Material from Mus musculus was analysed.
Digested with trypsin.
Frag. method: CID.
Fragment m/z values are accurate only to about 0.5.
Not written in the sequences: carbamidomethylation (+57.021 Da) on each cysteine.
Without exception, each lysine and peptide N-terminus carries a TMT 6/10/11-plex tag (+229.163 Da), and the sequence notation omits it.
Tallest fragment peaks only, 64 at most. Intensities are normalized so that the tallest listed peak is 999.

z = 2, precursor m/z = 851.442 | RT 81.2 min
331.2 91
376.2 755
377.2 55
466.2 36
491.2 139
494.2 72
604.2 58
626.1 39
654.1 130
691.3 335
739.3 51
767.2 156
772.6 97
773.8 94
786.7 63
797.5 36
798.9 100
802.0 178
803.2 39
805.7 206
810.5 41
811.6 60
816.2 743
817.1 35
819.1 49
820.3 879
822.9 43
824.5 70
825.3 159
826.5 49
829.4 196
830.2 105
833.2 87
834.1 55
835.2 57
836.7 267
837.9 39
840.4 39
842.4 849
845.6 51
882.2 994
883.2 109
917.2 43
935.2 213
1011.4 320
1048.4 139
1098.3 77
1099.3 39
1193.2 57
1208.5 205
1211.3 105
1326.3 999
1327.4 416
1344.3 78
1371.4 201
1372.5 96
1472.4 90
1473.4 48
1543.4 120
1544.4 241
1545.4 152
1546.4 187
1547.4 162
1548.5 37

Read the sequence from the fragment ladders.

The precursor has m/z 851.442 and charge 2+, which gives a neutral mass of 1700.869 Da.

y series (read from the C-terminus; start 19.018, water plus a proton):
y1 376.2: +357.2 = K(+229.16)
y2 491.2: +115.0 = D
y3 604.2: +113.0 = L/I
y4 691.3: +87.1 = S
y5 820.3: +129.0 = E
y6 935.2: +114.9 = D
y7 1048.4: +113.2 = L/I
y8 1208.5: +160.1 = C(+57.02)
y9 1371.4: +162.9 = Y
From: last y ion; to: whole peptide (MH+); difference: 330.5 = T with the terminal +229.16

The b-ion series, read from the N-terminus, with a start of 1.007 (one proton):
b1 331.2: +330.2 = T with the terminal +229.16
b2 494.2: +163.0 = Y
b3 654.1: +159.9 = C(+57.02)
b4 767.2: +113.1 = L/I
b5 882.2: +115.0 = D
b6 1011.4: +129.2 = E
b7 1098.3: +86.9 = S
b8 1211.3: +113.0 = L/I
b9 1326.3: +115.0 = D
Taking water and the last b ion from MH+ leaves 357.6 = K(+229.16)

The peptide TYCLDESIDK is the match, with a theoretical mass of 1700.870 Da. The mass differences alone cannot distinguish L from I.

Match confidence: very strong, 99%
Ion assignments:
y1 +K 376.2
y2 +D 491.2
y3 +I 604.2
y4 +S 691.3
y5 +E 820.3
y6 +D 935.2
y7 +L 1048.4
y8 +C 1208.5
y9 +Y 1371.4
b1 +T 331.2
b2 +Y 494.2
b3 +C 654.1
b4 +L 767.2
b5 +D 882.2
b6 +E 1011.4
b7 +S 1098.3
b8 +I 1211.3
b9 +D 1326.3
b8-H2O 1193.2
a2 466.2
a3 626.1
a4 739.3
parent-H2O++ 842.4
y1 iso1 377.2
b5 iso1 883.2
b7 iso1 1099.3
b9 iso1 1327.4
y9 iso1 1372.5